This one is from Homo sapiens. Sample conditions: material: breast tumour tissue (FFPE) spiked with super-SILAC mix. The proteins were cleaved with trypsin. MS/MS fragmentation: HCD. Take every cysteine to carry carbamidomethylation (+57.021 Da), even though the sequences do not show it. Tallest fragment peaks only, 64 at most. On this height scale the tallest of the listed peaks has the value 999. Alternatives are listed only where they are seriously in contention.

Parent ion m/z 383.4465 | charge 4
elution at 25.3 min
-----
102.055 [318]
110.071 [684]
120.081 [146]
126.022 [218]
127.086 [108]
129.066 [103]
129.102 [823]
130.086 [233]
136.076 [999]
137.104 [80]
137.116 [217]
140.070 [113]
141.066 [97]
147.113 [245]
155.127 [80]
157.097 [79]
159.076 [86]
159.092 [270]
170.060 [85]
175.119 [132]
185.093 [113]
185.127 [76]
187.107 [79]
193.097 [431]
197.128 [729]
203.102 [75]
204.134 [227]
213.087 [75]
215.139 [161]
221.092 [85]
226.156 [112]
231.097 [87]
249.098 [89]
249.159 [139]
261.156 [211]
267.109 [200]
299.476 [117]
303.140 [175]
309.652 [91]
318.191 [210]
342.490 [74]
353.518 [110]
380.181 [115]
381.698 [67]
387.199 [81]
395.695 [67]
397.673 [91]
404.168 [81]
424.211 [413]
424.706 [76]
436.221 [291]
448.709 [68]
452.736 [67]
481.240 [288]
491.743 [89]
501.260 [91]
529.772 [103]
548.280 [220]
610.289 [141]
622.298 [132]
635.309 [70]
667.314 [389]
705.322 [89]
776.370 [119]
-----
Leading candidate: ELETGPKASHGYGGK
Match confidence: confident, 99%
Modifications: none
Chemical formula: C66H103N19O23
Theoretical neutral mass: 1529.7474 Da
Error: +6.2 ppm
From protein: Src substrate cortactin (CTTN, Q14247)
Location: 73-87
Species: Homo sapiens
Neutral mass: 1529.757 Da
Ions assigned:
147.113  y1 +K
204.134  y2 +G
261.156  y3 +G
481.240  y5 +GY
309.652  y6 2+ +H
705.322  y7 +S
776.370  y8 +A
452.736  y9 2+ +K
501.260  y10 2+ +P
529.772  y11 2+ +G
353.518  y11 3+
387.199  y12 3+ +T
129.102  y1-H2O
130.086  y1-NH3
187.107  y2-NH3
102.055  a1
215.139  a2
110.071  immonium H
136.076  immonium Y